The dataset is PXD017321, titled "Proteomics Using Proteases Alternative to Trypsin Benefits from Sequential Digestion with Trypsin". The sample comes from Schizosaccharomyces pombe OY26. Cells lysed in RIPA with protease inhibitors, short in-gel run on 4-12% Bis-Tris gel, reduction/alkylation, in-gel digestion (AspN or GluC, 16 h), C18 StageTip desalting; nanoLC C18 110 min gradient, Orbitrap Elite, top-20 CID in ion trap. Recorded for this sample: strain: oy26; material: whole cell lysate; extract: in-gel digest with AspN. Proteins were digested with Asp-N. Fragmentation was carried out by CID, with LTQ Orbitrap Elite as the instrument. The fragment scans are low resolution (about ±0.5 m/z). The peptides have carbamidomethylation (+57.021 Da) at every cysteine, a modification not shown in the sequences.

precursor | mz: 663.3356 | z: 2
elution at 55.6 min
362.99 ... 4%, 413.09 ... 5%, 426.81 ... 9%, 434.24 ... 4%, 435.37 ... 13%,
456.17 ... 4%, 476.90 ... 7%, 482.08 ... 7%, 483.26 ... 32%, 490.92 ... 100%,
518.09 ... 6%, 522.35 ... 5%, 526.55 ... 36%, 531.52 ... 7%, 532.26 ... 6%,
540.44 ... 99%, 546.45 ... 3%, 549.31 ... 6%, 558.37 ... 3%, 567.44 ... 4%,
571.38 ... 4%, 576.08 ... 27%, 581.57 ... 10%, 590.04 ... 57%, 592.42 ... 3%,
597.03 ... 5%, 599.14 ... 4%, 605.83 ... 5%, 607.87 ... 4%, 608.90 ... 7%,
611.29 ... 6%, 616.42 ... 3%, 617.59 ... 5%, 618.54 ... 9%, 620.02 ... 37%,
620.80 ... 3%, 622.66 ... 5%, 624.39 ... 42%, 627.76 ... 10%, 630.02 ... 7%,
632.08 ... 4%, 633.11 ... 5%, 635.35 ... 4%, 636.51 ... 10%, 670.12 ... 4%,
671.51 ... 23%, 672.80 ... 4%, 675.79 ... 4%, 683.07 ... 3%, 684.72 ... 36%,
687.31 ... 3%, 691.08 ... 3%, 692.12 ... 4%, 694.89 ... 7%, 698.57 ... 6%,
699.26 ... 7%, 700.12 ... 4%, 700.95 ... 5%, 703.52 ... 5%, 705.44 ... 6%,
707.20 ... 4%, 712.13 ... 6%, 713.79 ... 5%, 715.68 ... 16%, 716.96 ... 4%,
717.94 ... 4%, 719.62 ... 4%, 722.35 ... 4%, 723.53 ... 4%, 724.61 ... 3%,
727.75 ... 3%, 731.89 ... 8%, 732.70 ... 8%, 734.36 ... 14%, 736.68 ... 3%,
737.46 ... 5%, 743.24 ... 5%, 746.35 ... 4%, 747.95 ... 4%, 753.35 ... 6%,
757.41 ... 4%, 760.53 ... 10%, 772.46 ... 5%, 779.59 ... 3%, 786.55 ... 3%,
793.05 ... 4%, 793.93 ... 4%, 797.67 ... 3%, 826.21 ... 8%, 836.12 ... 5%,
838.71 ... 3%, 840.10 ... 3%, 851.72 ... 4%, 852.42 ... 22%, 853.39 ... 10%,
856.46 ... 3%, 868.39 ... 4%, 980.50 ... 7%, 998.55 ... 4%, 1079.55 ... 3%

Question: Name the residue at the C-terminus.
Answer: Glutamate, written E.

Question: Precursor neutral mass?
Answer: 1324.657 Da, from (m/z − 1.00728) × 2.

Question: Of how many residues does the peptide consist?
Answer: Its length is 11 residues.

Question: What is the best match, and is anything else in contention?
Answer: DLVCRAHQVVE
Confidence: very high, 99%

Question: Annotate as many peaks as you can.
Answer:
b8^2+ or y8-H2O^2+ 490.92
b9^2+ or y9-H2O^2+ 540.44
b10^2+ 590.04
b7 852.42
b7 13C 853.39
b7^2+ 426.81
y5 611.29
y8 998.55

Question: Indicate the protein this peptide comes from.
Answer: Serine/threonine-protein phosphatase PP1-1 (dis2, P13681), residues 241 to 251.

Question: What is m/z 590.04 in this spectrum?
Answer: m/z 590.04 is due to b10^2+, that is, the first 10 residues (DLVCRAHQVV), charge 2+.

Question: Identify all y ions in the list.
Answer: y5 and y8.